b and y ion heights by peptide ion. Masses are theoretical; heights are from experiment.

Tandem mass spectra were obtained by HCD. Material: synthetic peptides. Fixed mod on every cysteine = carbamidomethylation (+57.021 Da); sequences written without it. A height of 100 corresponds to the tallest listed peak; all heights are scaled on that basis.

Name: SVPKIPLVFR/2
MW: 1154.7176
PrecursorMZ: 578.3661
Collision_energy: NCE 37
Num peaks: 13
175.119 4 y1
187.108 3 b2
316.200 3 y5²⁺
322.187 1 y2
421.256 2 y3
436.789 1 y7²⁺
485.316 6 y8²⁺
525.340 2 b5
534.340 2 y4
631.393 100 y5
744.477 29 y6
872.572 10 y7
969.624 25 y8

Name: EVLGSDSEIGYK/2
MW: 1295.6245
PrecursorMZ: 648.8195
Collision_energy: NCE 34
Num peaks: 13
147.113 10 y1
229.118 51 b2
310.176 9 y2
342.202 2 b3
367.198 43 y3
480.282 28 y4
534.764 3 y10²⁺
609.324 6 y5
696.356 25 y6
811.383 20 y7
898.415 32 y8
955.437 100 y9
1068.521 52 y10

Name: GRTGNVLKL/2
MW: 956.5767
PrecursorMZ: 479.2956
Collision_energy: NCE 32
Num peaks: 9
132.102 2 y1
214.130 1 b2
260.197 31 y2
293.159 4 b6²⁺
373.281 2 y3
486.242 22 b5
585.310 82 b6
698.394 100 b7
826.489 5 b8

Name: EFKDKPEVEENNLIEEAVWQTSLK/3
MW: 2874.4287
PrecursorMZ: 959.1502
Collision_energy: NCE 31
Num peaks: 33
147.113 20 y1
260.197 13 y2
277.118 8 b2
347.229 29 y3
405.213 3 b3
448.277 51 y4
520.240 18 b4
576.335 44 y5
616.296 6 b10²⁺
648.335 13 b5
673.317 7 b11²⁺
730.339 26 b12²⁺
745.388 9 b6
762.414 100 y6
786.881 13 b13²⁺
843.423 5 b14²⁺
861.483 37 y7
874.430 9 b7
907.944 2 b15²⁺
932.520 39 y8
972.465 3 b16²⁺
973.499 16 b8
1061.563 36 y9
1102.542 7 b9
1190.605 83 y10
1214.587 6 b20²⁺
1231.584 6 b10
1303.689 46 y11
1345.627 5 b11
1373.700 2 y23²⁺
1416.773 7 y12
1459.670 6 b12
1572.754 3 b13

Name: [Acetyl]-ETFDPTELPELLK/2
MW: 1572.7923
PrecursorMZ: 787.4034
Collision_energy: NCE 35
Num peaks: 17
147.113 12 y1
260.197 11 y2
273.108 38 b2
373.281 13 y3
420.177 3 b3
502.324 3 y4
520.305 21 y9²⁺
535.203 2 b4
577.819 1 y10²⁺
599.376 100 y5
632.256 1 b5
712.460 28 y6
841.503 15 y7
942.551 20 y8
1039.603 81 y9
1154.630 24 y10
1301.699 3 y11

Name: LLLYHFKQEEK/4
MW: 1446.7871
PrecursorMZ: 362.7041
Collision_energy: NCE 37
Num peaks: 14
147.113 100 y1
227.175 22 b2
276.155 35 y2
315.831 3 y7³⁺
370.186 2 y8³⁺
404.714 4 y6²⁺
405.198 23 y3
473.243 79 y7²⁺
533.257 58 y4
554.775 12 y8²⁺
611.317 3 y9²⁺
661.352 55 y5
808.420 80 y6
945.479 15 y7